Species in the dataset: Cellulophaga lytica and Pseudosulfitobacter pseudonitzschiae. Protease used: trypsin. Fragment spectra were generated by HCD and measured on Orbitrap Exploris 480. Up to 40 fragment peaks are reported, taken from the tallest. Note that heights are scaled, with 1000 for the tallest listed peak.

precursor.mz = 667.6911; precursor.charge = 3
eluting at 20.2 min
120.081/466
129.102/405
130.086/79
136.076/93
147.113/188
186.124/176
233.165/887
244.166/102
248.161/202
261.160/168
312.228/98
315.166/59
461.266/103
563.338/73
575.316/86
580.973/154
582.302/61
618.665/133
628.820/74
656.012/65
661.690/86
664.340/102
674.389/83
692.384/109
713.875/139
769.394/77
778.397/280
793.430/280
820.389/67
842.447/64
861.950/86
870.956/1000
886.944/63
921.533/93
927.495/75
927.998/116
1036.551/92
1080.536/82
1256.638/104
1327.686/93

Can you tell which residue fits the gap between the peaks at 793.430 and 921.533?
Here the gap is 128.103, a match for lysine (K) with its residue mass of 128.095.

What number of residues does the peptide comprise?
The peptide has 18 residues.

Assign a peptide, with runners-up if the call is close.
FIGKEVAGYDKTETTLTK [99%]

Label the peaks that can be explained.
imm F 120.081
y1-H2O 129.102
y1-NH3 130.086
imm Y 136.076
y1 147.113
GK internal 186.124
a2 233.165
y2 248.161
b2 261.160
GKE internal 315.166
y8²⁺ 461.266
y5 563.338
b5 575.316
y16³⁺ 580.973
y17³⁺ 618.665
y11²⁺ 628.820
parent-H2O³⁺ 661.690
y12²⁺ 664.340
b6 674.389
y6 692.384
y13²⁺ 713.875
y14-H2O²⁺ 769.394
y14²⁺ 778.397
y7 793.430
y15²⁺ 842.447
y16-H2O²⁺ 861.950
y16²⁺ 870.956
y8 921.533
y17²⁺ 927.495
y17²⁺ M+1 927.998
y9 1036.551
b10 1080.536
y11 1256.638
y12 1327.686